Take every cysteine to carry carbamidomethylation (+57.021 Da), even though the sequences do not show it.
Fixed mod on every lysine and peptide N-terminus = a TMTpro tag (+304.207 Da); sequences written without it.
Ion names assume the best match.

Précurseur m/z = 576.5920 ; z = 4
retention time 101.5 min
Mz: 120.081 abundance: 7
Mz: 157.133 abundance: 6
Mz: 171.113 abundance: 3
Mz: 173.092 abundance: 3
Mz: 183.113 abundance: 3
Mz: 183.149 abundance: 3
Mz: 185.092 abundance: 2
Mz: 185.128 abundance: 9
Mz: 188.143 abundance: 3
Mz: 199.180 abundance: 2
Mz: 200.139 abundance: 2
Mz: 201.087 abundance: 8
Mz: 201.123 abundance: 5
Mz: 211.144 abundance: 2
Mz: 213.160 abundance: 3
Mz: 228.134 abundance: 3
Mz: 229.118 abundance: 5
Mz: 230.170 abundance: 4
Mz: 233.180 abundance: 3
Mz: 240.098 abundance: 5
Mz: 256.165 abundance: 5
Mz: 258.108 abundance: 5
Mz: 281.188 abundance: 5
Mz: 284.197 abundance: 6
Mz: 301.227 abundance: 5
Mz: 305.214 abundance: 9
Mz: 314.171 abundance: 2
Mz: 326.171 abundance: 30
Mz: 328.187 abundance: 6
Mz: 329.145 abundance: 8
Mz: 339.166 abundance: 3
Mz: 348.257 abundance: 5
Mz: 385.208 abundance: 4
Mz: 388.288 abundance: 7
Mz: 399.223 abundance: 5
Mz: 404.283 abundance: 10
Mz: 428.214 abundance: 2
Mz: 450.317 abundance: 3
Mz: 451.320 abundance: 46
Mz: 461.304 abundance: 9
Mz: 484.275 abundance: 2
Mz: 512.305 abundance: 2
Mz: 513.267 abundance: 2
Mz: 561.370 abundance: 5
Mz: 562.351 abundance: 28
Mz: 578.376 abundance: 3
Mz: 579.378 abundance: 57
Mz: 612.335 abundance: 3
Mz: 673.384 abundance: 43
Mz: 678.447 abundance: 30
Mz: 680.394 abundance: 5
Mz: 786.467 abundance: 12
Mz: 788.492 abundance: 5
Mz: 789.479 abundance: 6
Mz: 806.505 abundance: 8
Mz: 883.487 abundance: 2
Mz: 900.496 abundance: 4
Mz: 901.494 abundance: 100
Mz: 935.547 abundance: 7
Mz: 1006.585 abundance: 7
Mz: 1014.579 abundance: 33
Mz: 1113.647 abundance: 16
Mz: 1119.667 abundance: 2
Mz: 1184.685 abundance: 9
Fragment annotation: 157.133 [int AL-CO], 171.113 [int VA], 173.092 [int AE-CO], 183.149 [int PL-CO], 185.128 [int AL], 200.139 [int QV-CO], 201.087 [int AE], 201.123 [int LD-CO], 211.144 [int PL], 213.160 [int LV], 228.134 [int QV], 229.118 [int LD], 240.098 [int EQ-H2O], 256.165 [int ALA], 258.108 [int EQ], 284.197 [int LVA], 305.214 [cleaved tag], 314.171 [int LAE], 326.171 [int DPL], 328.187 [int DLV], 329.145 [int AEQ], 385.208 [int ALAE], 399.223 [int DLVA], 404.283 [b1], 428.214 [int AEQV], 451.320 [y1], 461.304 [b2], 561.370 [y2-H2O], 562.351 [y2-NH3], 579.378 [y2], 673.384 [b4], 678.447 [y3], 786.467 [b5], 788.492 [y4-H2O], 789.479 [y4-NH3], 806.505 [y4], 883.487 [b6-H2O], 901.494 [b6], 935.547 [y5], 1006.585 [y6], 1014.579 [b7], 1113.647 [b8], 1119.667 [y7], 1184.685 [b9]
Interpretation: VGDPLDLVALAEQVQK
Reliability: secure
Not ruled out: nothing close
Monoisotopic mass: 2302.3393 Da | Mass error: -0.2 ppm | Explained intensity: 89% | Bond coverage: 14 of 15 | Protein: Similar to human chromosome 1 open reading frame 50 (C5h1orf50, D4A7G9) | Location: 50-65 | Species: Rattus norvegicus | Stretches of unproven order: D3-P4

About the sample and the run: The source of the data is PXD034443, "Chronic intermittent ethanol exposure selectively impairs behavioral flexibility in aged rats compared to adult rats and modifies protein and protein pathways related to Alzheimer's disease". This one is from Rattus norvegicus. Experimental condition: material: hippocampus; time: aged (70 weeks old at start); tmt mix: ethanol gavage and water gavage rats; fraction: 6. The proteins had been digested by trypsin. Mass spectrometer used: Q Exactive HF.